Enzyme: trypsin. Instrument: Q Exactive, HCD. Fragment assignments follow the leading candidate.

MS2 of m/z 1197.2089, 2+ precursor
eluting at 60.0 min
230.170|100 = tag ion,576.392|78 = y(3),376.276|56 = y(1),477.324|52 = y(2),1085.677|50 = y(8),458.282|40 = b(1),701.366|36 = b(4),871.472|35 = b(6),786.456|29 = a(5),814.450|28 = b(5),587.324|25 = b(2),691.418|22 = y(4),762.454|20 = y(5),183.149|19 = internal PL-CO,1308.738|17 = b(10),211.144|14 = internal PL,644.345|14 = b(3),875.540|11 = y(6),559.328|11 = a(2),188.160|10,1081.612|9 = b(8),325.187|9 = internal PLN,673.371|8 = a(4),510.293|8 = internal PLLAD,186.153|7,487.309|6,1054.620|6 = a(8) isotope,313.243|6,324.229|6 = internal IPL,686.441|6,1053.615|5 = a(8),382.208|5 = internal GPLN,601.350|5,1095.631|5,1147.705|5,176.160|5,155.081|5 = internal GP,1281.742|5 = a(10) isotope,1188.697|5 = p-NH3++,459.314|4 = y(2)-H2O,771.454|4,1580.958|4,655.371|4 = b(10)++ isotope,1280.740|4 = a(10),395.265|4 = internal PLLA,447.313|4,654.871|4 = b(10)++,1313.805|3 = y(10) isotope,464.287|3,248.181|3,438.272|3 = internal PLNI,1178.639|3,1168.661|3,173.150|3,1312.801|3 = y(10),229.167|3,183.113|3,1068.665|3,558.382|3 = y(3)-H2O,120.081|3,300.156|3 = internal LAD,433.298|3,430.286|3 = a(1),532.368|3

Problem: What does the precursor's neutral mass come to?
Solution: 2392.403 Da = 2 × (m/z − 1.00728).

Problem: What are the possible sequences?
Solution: (tmt)-K(succ)EGGLGPLNIPLLADVTK(tmt)
Probability correct: 90%
Could also be: none in contention